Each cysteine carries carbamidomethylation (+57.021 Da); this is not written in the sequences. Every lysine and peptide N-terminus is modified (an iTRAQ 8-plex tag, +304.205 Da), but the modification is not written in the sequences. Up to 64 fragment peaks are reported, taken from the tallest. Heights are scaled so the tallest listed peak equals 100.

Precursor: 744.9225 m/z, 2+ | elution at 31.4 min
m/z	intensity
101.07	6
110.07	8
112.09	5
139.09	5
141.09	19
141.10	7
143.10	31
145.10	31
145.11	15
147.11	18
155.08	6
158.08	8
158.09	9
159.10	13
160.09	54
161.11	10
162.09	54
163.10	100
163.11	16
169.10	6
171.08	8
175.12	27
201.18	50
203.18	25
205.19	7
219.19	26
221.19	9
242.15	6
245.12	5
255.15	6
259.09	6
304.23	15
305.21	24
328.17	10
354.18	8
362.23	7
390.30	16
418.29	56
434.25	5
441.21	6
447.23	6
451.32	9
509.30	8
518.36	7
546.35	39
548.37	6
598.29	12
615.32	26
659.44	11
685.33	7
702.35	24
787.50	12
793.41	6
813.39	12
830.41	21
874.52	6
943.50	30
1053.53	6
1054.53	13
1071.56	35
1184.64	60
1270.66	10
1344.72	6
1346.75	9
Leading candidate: LQIQSPAGQSR (firm, 99%)
Mods: only the fixed ones | Molecular formula: C56[13C]7H109N20[15N]O20 | Calculated mass: 1487.8363 Da | Explained intensity: 38% | Bonds covered: 7 of 10 | From protein: Cathepsin G (CTSG, P08311) | Protein positions: 38-48 | Species: Homo sapiens | Neutral mass: 1487.830 Da | Stretches of unproven order: P6-A7, G8-S10
Ions assigned: 101.07 is immonium Q, 112.09 is immonium R-17, 158.09 is y1-17, 175.12 is y1, 245.12 is y2-17, 305.21 is intact tag, 354.18 is int PAGQ, 390.30 is a1, 418.29 is b1, 441.21 is int PAGQS, 447.23 is y4, 518.36 is a2, 546.35 is b2, 598.29 is y6-17, 615.32 is y6, 659.44 is b3, 685.33 is y7-17, 702.35 is y7, 787.50 is b4, 813.39 is y8-17, 830.41 is y8, 874.52 is b5, 943.50 is y9, 1053.53 is y10-18, 1054.53 is y10-17, 1071.56 is y10

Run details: Taxonomy: Homo sapiens. Proteolytic enzyme: trypsin. Spectra were acquired on Q Exactive.